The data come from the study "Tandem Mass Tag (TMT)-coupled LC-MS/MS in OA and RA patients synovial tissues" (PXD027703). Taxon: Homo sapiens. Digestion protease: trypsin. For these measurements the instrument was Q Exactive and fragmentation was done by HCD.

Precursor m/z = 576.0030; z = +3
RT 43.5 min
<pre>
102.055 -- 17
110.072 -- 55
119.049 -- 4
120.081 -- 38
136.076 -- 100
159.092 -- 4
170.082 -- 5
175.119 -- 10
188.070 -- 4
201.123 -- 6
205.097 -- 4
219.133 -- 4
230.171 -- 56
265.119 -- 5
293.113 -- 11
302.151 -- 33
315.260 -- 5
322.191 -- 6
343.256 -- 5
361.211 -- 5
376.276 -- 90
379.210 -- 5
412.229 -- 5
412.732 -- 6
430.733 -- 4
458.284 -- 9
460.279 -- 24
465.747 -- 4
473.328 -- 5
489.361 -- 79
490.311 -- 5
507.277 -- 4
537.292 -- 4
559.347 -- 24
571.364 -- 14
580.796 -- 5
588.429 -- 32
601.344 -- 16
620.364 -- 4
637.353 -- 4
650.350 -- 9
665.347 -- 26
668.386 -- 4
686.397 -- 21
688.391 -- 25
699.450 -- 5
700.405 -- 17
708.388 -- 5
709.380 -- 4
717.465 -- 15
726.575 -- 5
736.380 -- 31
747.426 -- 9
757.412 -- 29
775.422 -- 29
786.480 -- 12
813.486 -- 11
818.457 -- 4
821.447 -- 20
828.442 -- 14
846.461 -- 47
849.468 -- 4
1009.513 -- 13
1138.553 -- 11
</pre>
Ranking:
#1 (tmt)-MVVESAYEVIK(tmt) [99%]
Modifications: a TMT 6/10/11-plex tag on the N-terminus and a TMT 6/10/11-plex tag on K11
Backbone bonds with an ion: 10 of 10
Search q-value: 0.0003
Fragment ions: 376.276 = y1; 489.361 = y2; 588.429 = y3; 717.465 = y4; 361.211 = b1; 460.279 = b2; 559.347 = b3; 688.391 = b4; 775.422 = b5; 846.461 = b6; 757.412 = b5-H2O; 828.442 = b6-H2O; 747.426 = a5; 265.119 = int. YE-CO; 293.113 = int. YE; 102.055 = Imm-E; 136.076 = Imm-Y; 230.171 = cleaved tag